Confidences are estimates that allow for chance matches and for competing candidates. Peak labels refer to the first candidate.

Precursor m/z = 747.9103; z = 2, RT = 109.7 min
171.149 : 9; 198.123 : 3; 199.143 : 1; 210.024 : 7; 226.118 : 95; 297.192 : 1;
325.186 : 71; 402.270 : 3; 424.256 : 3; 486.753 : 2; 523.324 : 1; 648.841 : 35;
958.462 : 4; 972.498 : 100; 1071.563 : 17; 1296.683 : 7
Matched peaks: 402.270: y4 | 972.498: y10 | 486.753: y10 2+ | 1071.563: y11 +V | 1296.683: y13 +PQ | 648.841: y13 2+ | 199.143: b2 +VV | 424.256: b4 +PQ | 523.324: b5 +V | 171.149: a2 | 198.123: internal-PQ-CO | 226.118: internal-PQ | 325.186: internal-VPQ
First choice: VVPQVPAESADAALK, 0.90
Monoisotopic mass: 1493.8090 Da
Explained intensity: 97%
Protein match: Carbonic anhydrase (cynT, Q88RM9)
Protein's organism: Pseudomonas putida
Neutral mass: 1493.806 Da
Order not fixed by the main ion series: P3-Q4, P6-D11, A12-K15

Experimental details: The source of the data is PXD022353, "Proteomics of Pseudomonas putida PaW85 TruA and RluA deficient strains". Species: Pseudomonas putida KT2440. The sample: strain: PaW85 (KT2440 isogenic); material: whole cells; genotype: wild type; medium: M9 glucose + casamino acids; time: mid-log phase. Protein cleavage by trypsin. Data were collected on LTQ Orbitrap XL.